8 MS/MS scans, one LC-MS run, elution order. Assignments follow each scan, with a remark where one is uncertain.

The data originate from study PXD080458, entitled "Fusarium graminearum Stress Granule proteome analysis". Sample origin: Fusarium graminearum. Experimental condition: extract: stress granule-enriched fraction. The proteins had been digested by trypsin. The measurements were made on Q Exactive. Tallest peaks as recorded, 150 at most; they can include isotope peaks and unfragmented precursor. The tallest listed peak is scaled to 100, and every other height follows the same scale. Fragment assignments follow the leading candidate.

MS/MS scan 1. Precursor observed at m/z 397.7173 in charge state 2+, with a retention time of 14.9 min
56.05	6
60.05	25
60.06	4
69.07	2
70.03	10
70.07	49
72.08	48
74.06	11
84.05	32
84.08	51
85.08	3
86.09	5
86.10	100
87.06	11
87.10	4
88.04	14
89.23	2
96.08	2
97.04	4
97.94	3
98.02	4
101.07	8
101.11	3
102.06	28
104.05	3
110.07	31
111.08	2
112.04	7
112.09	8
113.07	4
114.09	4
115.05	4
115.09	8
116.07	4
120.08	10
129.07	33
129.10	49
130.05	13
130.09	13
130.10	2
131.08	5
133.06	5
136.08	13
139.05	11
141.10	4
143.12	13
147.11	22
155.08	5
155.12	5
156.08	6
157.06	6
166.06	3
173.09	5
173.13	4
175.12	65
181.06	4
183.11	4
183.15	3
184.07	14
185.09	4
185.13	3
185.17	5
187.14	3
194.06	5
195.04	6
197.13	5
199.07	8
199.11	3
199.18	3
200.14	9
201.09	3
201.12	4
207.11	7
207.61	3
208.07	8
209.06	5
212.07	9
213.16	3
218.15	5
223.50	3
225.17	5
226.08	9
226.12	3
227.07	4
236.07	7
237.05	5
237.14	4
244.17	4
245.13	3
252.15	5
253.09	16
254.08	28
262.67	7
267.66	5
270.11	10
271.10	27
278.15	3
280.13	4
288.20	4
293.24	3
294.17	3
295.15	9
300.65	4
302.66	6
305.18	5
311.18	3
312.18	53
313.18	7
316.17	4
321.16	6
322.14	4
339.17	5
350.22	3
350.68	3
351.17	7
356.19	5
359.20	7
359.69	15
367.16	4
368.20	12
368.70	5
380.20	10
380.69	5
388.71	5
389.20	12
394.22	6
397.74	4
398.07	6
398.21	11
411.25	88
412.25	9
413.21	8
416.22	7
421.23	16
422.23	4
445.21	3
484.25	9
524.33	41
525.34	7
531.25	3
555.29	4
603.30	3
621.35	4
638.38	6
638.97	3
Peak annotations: none
Interpretation: not identified

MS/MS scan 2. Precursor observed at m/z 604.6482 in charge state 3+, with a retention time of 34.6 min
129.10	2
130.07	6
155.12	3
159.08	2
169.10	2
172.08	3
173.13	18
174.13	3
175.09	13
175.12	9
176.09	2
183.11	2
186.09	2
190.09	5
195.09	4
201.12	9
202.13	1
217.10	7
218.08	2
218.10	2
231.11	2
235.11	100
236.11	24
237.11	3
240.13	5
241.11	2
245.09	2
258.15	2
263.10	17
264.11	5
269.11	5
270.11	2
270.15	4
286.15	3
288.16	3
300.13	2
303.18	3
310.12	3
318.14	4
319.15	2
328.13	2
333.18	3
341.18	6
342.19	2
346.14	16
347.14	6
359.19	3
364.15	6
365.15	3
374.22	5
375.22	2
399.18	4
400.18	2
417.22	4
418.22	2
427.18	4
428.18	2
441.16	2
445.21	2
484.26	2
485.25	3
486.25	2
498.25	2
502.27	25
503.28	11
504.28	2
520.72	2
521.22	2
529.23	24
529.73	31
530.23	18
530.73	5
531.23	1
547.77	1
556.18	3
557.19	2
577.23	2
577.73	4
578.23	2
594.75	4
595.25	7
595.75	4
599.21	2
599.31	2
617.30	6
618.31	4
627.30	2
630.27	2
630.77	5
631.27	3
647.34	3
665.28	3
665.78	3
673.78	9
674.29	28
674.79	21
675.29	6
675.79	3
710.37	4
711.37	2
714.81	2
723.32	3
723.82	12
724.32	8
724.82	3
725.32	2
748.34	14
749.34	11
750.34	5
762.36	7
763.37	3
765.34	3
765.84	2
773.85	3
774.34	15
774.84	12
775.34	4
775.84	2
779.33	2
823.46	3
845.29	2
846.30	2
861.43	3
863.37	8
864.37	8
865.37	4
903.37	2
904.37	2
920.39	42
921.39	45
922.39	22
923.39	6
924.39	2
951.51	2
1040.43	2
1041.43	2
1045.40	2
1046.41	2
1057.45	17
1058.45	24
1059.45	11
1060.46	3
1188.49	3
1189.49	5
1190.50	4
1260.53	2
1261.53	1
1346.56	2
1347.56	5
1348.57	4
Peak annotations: none
Interpretation: no confident match
Seems to contain ions of: DFTVSAMHGDMDQAQR (3+, m/z 603.59): y1 175.12, b2 263.10, y2 303.18, b3 364.15, y3 374.22, y4 502.27, y5 617.30, y6 748.34, y7 863.37, y8 920.39, y9 1057.45, y10 1188.49, y12 1346.56

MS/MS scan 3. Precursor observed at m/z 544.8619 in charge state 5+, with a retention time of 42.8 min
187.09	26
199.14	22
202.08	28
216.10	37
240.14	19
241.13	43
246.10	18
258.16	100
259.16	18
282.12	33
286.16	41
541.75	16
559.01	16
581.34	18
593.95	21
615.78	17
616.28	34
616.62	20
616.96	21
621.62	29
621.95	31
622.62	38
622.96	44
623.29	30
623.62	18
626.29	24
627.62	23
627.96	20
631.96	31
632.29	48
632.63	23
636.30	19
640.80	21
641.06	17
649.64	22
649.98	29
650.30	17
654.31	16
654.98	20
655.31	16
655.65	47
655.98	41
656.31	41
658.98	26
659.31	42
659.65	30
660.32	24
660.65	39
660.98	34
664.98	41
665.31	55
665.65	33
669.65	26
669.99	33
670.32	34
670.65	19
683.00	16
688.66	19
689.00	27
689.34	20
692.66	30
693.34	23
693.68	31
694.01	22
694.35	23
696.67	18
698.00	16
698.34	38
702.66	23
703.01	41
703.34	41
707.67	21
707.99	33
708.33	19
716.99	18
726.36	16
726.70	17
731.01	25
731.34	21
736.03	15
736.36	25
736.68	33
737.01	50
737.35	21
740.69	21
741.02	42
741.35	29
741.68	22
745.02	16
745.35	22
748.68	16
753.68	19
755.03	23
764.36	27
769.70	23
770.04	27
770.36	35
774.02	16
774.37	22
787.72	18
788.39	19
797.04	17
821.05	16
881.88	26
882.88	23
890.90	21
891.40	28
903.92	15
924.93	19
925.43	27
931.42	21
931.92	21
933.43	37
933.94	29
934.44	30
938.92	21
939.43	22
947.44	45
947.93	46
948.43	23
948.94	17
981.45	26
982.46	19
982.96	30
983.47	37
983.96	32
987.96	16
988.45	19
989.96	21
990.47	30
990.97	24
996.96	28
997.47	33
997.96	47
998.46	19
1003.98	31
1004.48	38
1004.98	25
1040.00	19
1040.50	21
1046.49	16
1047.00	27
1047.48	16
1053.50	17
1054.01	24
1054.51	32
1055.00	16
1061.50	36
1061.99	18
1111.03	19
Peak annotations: none
Interpretation: unassigned

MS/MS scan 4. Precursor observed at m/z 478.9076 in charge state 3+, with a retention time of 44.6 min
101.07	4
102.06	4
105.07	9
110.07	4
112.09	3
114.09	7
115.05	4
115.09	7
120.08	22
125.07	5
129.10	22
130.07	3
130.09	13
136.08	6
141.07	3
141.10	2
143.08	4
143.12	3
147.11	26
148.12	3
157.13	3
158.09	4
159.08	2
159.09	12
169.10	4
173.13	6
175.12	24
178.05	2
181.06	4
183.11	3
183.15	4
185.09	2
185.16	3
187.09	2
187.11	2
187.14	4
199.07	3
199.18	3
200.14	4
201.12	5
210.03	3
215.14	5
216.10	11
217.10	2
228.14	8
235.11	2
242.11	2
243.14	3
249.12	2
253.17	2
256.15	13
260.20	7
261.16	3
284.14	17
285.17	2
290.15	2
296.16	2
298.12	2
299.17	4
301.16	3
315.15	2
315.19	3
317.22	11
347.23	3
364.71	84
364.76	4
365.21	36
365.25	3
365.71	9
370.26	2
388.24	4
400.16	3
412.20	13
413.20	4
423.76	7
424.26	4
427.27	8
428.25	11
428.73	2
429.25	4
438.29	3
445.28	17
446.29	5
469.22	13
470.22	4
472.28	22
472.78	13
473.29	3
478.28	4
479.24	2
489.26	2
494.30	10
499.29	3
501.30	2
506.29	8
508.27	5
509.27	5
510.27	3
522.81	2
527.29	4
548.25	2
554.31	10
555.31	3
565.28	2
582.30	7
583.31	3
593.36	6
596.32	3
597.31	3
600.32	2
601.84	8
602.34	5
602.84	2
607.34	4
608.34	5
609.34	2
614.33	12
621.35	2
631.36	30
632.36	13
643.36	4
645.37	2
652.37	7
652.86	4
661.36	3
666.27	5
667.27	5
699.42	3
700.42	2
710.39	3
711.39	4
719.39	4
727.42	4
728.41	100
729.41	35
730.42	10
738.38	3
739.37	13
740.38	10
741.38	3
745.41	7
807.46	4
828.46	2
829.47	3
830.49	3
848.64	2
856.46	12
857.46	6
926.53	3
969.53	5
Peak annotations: none
Interpretation: no reliable match

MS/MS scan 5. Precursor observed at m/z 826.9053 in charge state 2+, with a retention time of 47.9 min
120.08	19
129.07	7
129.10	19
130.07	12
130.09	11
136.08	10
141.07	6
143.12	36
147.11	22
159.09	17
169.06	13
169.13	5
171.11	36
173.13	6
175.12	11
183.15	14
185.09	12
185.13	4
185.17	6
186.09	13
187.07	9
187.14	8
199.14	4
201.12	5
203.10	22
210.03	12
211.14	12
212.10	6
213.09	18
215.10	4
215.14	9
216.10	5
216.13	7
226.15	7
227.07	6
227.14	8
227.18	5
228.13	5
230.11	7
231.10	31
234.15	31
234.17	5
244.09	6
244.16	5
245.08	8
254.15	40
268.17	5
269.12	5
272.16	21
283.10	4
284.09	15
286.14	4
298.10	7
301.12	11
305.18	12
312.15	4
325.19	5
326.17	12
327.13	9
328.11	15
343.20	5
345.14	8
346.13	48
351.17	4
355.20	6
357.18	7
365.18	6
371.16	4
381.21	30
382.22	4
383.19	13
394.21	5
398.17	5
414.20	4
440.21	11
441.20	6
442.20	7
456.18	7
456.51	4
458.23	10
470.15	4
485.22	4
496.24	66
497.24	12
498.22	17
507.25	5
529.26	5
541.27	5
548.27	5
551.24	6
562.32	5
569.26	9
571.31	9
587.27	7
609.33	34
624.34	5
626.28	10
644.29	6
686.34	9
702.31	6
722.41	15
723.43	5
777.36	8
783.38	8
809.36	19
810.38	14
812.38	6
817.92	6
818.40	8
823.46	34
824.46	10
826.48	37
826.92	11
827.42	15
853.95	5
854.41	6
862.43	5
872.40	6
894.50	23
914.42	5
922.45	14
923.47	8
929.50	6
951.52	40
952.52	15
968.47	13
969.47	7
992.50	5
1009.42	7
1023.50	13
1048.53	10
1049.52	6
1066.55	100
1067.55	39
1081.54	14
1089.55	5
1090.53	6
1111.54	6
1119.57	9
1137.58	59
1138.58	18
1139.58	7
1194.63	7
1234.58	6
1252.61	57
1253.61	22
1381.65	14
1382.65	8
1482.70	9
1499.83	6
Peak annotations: none
Interpretation: none found

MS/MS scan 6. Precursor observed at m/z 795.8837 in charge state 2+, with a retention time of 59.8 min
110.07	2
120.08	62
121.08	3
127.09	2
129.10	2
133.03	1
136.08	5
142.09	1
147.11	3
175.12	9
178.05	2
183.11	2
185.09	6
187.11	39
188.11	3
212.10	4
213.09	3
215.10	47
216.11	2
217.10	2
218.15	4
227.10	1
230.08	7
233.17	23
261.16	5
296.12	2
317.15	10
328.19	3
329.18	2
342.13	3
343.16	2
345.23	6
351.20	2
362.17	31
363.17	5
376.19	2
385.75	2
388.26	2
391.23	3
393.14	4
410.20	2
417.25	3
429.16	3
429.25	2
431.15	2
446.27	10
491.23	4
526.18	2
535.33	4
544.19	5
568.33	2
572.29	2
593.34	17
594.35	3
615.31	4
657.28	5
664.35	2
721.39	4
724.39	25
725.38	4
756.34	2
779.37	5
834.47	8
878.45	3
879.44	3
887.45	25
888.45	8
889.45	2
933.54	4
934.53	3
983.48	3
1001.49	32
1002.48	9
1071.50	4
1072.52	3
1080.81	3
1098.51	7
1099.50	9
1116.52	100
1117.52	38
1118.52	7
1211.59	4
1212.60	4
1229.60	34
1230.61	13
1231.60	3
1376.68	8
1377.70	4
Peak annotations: none
Interpretation: no reliable match
Seems to contain ions of: DPESDLVLADFGIAK (2+, m/z 795.41): y1 147.11, b2 213.09, y2 218.15, b3 342.13, b4 429.16, y5 535.33, b5 544.19, b6 657.28, y7 721.39, b7 756.34, y8 834.47, y9 933.54

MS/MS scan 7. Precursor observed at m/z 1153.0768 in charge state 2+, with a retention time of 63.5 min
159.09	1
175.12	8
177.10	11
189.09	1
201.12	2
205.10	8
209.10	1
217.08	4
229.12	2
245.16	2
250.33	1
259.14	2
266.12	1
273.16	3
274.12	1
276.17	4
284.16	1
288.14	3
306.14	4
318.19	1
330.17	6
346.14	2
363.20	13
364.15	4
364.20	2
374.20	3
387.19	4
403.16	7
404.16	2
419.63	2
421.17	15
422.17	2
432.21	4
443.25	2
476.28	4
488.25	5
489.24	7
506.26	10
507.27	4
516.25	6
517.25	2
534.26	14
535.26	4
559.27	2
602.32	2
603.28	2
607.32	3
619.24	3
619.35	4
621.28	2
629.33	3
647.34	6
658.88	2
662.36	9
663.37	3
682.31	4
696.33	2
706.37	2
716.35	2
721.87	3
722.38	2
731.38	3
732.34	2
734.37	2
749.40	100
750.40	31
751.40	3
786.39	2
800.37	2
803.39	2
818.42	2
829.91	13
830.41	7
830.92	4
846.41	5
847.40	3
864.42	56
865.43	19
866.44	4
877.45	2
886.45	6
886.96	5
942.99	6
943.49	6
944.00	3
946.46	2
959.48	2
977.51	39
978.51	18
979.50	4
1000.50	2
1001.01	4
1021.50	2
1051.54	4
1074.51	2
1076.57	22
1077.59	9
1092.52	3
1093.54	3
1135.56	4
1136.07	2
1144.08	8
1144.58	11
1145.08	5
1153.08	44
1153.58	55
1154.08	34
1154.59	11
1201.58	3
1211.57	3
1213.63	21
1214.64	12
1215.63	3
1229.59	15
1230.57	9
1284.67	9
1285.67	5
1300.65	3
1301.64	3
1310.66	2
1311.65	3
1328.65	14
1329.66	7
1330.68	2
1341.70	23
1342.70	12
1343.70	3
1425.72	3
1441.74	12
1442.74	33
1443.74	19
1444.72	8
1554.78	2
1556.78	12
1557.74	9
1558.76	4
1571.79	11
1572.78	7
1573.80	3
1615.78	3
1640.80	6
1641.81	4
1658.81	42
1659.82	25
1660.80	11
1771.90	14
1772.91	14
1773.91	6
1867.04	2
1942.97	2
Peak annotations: none
Interpretation: none found

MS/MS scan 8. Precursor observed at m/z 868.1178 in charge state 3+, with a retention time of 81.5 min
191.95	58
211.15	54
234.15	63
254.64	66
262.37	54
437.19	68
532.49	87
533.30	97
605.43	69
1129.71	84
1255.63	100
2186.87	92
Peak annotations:
y2 +SK 234.15
y4 +WI 533.30
y10 1255.63
Interpretation: YSVWIGGSILASLSTFQQMWISK (possible)